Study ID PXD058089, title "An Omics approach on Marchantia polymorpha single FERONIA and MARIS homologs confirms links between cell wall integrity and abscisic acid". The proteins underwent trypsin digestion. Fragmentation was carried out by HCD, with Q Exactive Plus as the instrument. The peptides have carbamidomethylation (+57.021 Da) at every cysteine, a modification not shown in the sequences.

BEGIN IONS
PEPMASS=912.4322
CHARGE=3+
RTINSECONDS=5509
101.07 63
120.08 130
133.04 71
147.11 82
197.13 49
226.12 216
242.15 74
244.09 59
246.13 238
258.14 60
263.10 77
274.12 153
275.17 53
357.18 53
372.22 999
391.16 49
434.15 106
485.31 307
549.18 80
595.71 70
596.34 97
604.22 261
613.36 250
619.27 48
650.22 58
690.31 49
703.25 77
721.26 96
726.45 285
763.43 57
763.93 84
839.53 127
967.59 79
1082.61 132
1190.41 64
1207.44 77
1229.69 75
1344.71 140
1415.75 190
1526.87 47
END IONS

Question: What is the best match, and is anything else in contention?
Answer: CLCDTASNNNGLADFDQLIQLPQK
Match confidence: confident
Alternative assignments: n/a

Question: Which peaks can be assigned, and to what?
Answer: {"y1": 147.11, "y2": 275.17, "y3": 372.22, "y4": 485.31, "y5": 613.36, "y6": 726.45, "y7": 839.53, "y8": 967.59, "y9": 1082.61, "y10": 1229.69, "y11": 1344.71, "y12": 1415.75, "b2": 274.12, "b3": 434.15, "b4": 549.18, "b5": 650.22, "b6": 721.26, "b11": 1207.44, "y2-NH3": 258.14, "y5-NH3": 596.34, "b6-H2O": 703.25, "b11-NH3": 1190.41, "a1": 133.04, "a2": 246.13, "internal PQ": 226.12, "internal QL": 242.15, "internal DQ": 244.09, "internal DF": 263.10, "internal DQL": 357.18, "internal FDQ": 391.16, "imm Q": 101.07, "imm F": 120.08}

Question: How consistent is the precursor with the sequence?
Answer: Calculated m/z 912.4303 implies an error of +2.1 ppm.

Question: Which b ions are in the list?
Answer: b2, b3, b4, b5, b6 and b11.

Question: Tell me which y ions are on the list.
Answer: y1, y2, y3, y4, y5, y6, y7, y8, y9, y10, y11 and y12.